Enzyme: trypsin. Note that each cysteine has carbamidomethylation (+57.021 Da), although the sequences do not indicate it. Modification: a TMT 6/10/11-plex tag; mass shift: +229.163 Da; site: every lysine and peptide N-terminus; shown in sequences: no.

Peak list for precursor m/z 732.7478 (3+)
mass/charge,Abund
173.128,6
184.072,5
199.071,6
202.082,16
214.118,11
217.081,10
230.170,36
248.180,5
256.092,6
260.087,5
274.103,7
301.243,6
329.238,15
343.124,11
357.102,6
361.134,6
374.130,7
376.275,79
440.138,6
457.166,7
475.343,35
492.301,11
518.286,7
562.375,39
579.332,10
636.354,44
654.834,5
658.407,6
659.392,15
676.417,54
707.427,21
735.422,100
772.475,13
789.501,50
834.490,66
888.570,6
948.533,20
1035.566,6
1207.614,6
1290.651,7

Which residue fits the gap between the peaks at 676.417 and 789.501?
The interval measures 113.084 and matches leucine or isoleucine (L/I), residue mass 113.084.

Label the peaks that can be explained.
184.072 internal-NS-H2O, 199.071 internal-DT-H2O, 202.082 internal-NS, 214.118 internal-VN, 217.081 internal-DT, 230.170 intact tag, 256.092 internal-GDT-H2O, 260.087 internal-SGD, 274.103 internal-GDT, 301.243 a(1), 329.238 b(1), 361.134 internal-SGDT, 374.130 internal-NSGD, 376.275 y(1), 475.343 y(2), 492.301 b(2), 562.375 y(3), 579.332 b(3), 636.354 b(4), 658.407 y(4)-H2O, 659.392 y(4)-NH3, 676.417 y(4), 707.427 a(5), 735.422 b(5), 772.475 y(5)-NH3, 789.501 y(5), 834.490 b(6), 888.570 y(6), 948.533 b(7), 1035.566 b(8), 1207.614 b(10), 1290.651 b(11)-H2O

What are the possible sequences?
VYSGVVNSGDTVLNSVK (very strong, 99%)

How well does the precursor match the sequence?
Calculation gives m/z 732.7474, hence an error of +0.6 ppm.